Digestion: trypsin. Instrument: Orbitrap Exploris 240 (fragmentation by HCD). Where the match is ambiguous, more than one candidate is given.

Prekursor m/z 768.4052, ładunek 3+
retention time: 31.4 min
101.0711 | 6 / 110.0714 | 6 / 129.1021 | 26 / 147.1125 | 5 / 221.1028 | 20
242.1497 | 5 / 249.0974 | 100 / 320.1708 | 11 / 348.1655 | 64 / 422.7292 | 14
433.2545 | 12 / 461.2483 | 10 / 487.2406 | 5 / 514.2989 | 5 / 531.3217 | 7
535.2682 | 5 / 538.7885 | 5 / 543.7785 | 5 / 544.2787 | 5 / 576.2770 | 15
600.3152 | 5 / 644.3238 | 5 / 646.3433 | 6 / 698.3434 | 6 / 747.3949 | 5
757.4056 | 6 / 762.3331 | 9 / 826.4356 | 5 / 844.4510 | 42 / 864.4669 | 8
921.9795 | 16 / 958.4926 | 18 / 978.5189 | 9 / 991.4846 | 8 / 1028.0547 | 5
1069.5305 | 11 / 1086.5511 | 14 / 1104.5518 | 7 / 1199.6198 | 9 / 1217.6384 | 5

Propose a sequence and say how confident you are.
[-17.0265]-QHVIDGEKTIIQNPTDQQKK (firm, 99%)

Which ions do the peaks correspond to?
147.11 y1; 531.32 y4; 646.34 y5; 747.39 y6; 844.45 y7; 422.73 y7 2+; 958.49 y8; 1086.55 y9; 543.78 y9 2+; 1199.62 y10; 600.32 y10 2+; 864.47 y15 2+; 921.98 y16 2+; 978.52 y17 2+; 1028.05 y18 2+; 249.10 b2; 348.17 b3; 461.25 b4; 576.28 b5; 762.33 b7; 991.48 b9; 1104.55 b10; 1217.64 b11; 129.10 y1-H2O; 514.30 y4-NH3; 826.44 y7-H2O; 1069.53 y9-NH3; 535.27 y9-NH3 2+; 487.24 b9-H2O 2+; 544.28 b10-NH3 2+; 221.10 a2; 320.17 a3; 433.25 a4; 242.15 int(IQ); 698.34 int(PTDQQK); 101.07 imm. Q; 110.07 imm. H